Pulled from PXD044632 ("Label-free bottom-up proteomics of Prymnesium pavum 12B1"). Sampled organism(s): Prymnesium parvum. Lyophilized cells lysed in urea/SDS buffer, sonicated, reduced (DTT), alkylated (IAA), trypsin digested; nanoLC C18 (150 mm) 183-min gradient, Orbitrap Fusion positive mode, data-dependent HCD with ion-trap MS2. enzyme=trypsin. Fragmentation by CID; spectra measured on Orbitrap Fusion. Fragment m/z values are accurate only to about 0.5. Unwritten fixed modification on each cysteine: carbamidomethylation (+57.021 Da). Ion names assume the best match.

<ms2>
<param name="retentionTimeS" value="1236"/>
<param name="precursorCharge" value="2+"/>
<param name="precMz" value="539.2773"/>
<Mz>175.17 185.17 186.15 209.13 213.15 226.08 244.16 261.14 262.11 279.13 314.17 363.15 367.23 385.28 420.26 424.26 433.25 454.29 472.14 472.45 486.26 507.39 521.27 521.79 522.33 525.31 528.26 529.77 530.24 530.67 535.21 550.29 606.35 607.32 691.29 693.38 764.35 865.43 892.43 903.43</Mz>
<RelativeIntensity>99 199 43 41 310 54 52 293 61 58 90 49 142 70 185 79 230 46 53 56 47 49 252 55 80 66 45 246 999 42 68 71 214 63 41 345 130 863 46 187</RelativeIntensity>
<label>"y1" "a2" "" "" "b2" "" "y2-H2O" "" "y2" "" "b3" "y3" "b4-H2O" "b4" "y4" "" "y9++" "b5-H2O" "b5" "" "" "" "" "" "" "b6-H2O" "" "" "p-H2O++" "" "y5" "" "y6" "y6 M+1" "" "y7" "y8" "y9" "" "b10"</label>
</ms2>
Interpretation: LVTASADGTSR [99%]
Molecular formula: C43H76N14O18
Calculated monoisotopic mass: 1076.5462 Da
Protein match: Dynein assembly factor with WD repeat domains 1 (AB1Y20_016701, A0AB34IC54)
Protein's organism: Prymnesium parvum
Stretches of unproven order: L1-V2